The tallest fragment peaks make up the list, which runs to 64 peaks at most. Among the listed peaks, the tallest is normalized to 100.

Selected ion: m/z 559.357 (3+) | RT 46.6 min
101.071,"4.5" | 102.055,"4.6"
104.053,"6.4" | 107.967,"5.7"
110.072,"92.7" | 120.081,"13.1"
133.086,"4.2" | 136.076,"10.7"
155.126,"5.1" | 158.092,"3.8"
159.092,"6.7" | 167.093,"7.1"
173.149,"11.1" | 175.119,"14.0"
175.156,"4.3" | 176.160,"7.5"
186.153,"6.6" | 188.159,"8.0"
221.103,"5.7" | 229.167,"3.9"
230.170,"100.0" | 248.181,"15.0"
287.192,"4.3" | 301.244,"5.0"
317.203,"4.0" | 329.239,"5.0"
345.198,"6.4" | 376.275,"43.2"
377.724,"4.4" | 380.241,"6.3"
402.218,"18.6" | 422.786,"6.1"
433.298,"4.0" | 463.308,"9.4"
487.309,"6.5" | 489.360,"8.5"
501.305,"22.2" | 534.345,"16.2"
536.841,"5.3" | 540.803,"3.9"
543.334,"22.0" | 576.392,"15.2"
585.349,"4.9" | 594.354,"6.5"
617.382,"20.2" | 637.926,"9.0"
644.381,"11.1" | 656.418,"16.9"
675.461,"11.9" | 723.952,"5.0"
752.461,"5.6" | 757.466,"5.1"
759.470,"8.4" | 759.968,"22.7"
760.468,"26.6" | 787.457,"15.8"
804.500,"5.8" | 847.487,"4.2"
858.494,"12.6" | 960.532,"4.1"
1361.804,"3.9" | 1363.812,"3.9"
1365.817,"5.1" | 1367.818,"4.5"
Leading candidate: [TMT6plex]-GDK[TMT6plex]LEVSLK[TMT6plex] - 0.99
Mods: a TMT 6/10/11-plex tag on the N-terminus, a TMT 6/10/11-plex tag on K3 and a TMT 6/10/11-plex tag on K9
Protein match: Transforming growth factor-beta-induced protein ig-h3 (TGFBI, Q15582)
Protein's organism: Homo sapiens
Measured neutral mass: 1675.049 Da
Specificity: one end was not made by the enzyme
Order taken from the database: none
Fragment annotation: 230.170 [tag ion], 376.275 [y1], 501.305 [b5²⁺], 402.218 [b2], 576.392 [y3], 675.461 [y4], 637.926 [y7²⁺], 489.360 [y2], 759.470 [b3], 594.354 [b7²⁺], 380.241 [b3²⁺], 804.500 [y5], 585.349 [b7-H2O²⁺], 102.055 [imm(E)], 287.192 [b1]

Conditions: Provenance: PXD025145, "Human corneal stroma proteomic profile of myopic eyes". Species of origin: Homo sapiens. Recorded for this sample: run type: fraction series; material: corneal stroma tissue (surgical lenticule); clinical group: myopia; tmt channels: low myopia (3 pools) and high myopia (3 pools); fraction: fraction 11. Digest: trypsin. The mass spectrometer used was Q Exactive, with HCD as the fragmentation method.